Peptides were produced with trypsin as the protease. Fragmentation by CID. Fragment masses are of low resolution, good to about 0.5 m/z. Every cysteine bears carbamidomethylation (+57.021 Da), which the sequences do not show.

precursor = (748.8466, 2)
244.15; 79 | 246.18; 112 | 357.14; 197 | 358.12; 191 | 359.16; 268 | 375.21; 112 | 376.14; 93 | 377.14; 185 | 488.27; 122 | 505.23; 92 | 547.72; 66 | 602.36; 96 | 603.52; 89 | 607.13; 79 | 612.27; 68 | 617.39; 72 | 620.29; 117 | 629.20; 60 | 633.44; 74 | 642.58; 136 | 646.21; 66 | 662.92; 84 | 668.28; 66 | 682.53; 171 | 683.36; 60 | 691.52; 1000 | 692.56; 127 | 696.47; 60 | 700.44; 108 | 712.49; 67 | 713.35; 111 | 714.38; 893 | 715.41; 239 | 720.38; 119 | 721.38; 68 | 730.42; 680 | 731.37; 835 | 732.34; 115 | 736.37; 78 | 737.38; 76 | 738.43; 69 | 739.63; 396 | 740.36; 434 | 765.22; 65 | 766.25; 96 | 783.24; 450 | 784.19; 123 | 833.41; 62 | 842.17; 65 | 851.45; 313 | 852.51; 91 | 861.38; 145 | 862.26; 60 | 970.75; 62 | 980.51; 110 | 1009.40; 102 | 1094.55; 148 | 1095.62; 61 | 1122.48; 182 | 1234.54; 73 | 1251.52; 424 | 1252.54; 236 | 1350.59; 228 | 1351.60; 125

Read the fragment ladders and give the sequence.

The precursor ion (m/z 748.8466, charge 2+) has a neutral mass of 1495.679 Da.

y ions read from the C-terminal end; the starting point is water plus a proton (19.018):
y2 246.18: +227.16 = possibly A + R, or K/Q + V, or L/I + N (order not shown)
y3 375.21: +129.03 = E
y4 488.27: +113.06 = L/I
y5 617.39: +129.12 = E
y6 714.38: +96.99 = P
y7 851.45: +137.07 = H
y8 980.51: +129.06 = E
y9 1094.55: +114.04 = N
From: last y ion; to: whole peptide (MH+); difference: 402.14 = an unassigned stretch

Start at 1.007 (a proton) and follow the b series from the N-terminus:
b(n) 646.21: +645.20 = an unassigned stretch
b(n) 783.24: +137.03 = H
b(n) 1009.40: +226.16 = possibly E + P, or L/I + L/I (order not shown)
b(n) 1122.48: +113.08 = L/I
b(n) 1251.52: +129.04 = E
b(n) 1350.59: +99.07 = V
The whole peptide (MH+ - H2O) lies 128.09 above the last b ion, matching K/Q

Reading, N- to C-terminus: (402.14 Da)NEHPELEV(K/Q) (unresolved stretches are given as masses). L stands for leucine or isoleucine, which have the same mass.

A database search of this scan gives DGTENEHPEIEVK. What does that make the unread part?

402.14 = DGTE (calculated 402.139)
Calculated mass 1495.679 Da; observed 1495.679 Da.

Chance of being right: 0.99
Assignments: [(691.52, "y12^2"), (714.38, "y6"), (783.24, "b7"), (1251.52, "b11"), (739.63, "prec-18^2"), (851.45, "y7"), (715.41, "y6 iso1"), (1252.54, "b11 iso1"), (1350.59, "b12"), (357.14, "y3-18"), (1122.48, "b10"), (682.53, "y12-18^2"), (1094.55, "y9"), (1351.60, "b12 iso1"), (784.19, "b7 iso1"), (488.27, "y4"), (375.21, "y3"), (246.18, "y2"), (980.51, "y8"), (1009.40, "b9"), (766.25, "b7-17"), (505.23, "b9^2"), (852.51, "y7 iso1"), (662.92, "y11^2"), (1234.54, "b11-17"), (617.39, "y5"), (612.27, "y10^2"), (547.72, "y9^2"), (646.21, "b6"), (765.22, "b7-18"), (833.41, "y7-18"), (1095.62, "y9 iso1"), (629.20, "b6-17"), (696.47, "y6-18")]